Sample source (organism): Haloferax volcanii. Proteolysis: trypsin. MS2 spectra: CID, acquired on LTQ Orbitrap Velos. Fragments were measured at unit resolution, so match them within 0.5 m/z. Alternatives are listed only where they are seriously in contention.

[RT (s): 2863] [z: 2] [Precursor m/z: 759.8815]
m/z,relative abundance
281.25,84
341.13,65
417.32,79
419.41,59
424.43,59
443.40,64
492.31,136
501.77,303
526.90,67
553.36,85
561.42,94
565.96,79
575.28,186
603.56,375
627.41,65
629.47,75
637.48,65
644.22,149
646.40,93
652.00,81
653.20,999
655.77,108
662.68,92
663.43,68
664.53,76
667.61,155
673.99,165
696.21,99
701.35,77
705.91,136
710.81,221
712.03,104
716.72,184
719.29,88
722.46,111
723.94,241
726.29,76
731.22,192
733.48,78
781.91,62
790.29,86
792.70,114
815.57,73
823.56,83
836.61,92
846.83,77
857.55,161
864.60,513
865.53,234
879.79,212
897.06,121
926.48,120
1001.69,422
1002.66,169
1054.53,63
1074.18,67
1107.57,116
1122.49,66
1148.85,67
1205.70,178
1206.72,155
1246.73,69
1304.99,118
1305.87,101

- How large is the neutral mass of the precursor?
  Neutral mass: 1517.748 Da; formula: (m/z − 1.00728) × 2.

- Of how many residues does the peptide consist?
  Residue count: 14.

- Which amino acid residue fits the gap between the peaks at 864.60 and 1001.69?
  gap=137.09; residue=histidine (H); residue mass=137.06

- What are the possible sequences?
  TIVGFHDSTGETVR
Match confidence: very strong

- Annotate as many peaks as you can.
  y5 = 561.42, y8 = 864.60, y9 = 1001.69, y11 = 1205.70, y11^2 = 603.56, y12^2 = 653.20, b8 = 857.55, y10-H2O^2 = 565.96, b6-H2O = 637.48, a6 = 627.41, y8+i = 865.53, y9+i = 1002.66, y11+i = 1206.72

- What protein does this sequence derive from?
  Uncharacterized protein (JK351_12055, A0A8T5C3K6), residues 75 to 88.